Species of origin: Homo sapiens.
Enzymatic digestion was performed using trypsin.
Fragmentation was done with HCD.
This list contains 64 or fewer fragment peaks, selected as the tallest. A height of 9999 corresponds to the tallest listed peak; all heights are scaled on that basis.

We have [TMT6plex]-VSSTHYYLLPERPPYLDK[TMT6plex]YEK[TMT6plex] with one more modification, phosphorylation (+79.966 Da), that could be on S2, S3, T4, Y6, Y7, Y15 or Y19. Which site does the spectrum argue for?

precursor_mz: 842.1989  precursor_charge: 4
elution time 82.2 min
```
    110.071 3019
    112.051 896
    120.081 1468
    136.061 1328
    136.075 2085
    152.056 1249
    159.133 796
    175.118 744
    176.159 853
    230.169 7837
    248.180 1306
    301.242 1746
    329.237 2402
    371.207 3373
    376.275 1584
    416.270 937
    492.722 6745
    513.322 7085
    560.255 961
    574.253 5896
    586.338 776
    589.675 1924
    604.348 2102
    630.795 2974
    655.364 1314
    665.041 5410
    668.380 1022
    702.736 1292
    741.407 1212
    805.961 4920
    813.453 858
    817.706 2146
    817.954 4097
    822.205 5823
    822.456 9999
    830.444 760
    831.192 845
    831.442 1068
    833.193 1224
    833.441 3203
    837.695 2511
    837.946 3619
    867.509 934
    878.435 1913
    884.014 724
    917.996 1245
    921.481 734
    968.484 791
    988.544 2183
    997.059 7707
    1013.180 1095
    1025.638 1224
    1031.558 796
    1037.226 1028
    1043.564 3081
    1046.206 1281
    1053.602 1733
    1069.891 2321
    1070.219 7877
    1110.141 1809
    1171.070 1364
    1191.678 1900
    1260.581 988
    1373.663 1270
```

Y6, not Y7, is consistent with b6(2+) at 492.722 and y15(2+) at 1191.678. Y6 accounts for b5(2+) at 371.207, b4 at 604.348 and b5 at 741.407, which T4 cannot do. b5(2+) at 371.207, b4 at 604.348 and b5 at 741.407 will fit Y6 but will not fit S3. The site is Y6, and the peptide is written [TMT6plex]-VSSTHY[Phospho]YLLPERPPYLDK[TMT6plex]YEK[TMT6plex].

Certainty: 0.98
Fragment annotation:
| m/z | ion |
|---|---|
| 110.071 | H immonium |
| 136.075 | Y immonium |
| 230.169 | intact tag |
| 301.242 | a1 |
| 329.237 | b1 |
| 371.207 | b5(2+) |
| 376.275 | y1 |
| 416.270 | b2 |
| 492.722 | b6(2+) |
| 513.322 | y4(2+) |
| 574.253 | b7(2+) |
| 586.338 | b4-18 |
| 589.675 | y10(3+) |
| 604.348 | b4 |
| 630.795 | b8(2+) |
| 665.041 | y12(3+) |
| 668.380 | y3 |
| 702.736 | y13(3+) |
| 741.407 | b5 |
| 805.961 | y9(2+) |
| 817.706 | parent-98(4+) |
| 817.954 | parent-98(4+) 13C |
| 837.695 | parent-18(4+) |
| 837.946 | parent-17(4+) |
| 878.435 | b12(2+) |
| 884.014 | y10(2+) |
| 921.481 | y17(3+) |
| 988.544 | y12-17(2+) |
| 997.059 | y12(2+) |
| 1013.180 | y20(3+) |
| 1025.638 | y4 |
| 1053.602 | y13(2+) |
| 1110.141 | y14(2+) |
| 1171.070 | b17(2+) |
| 1191.678 | y15(2+) |
| 1260.581 | b8 |
| 1373.663 | b9 |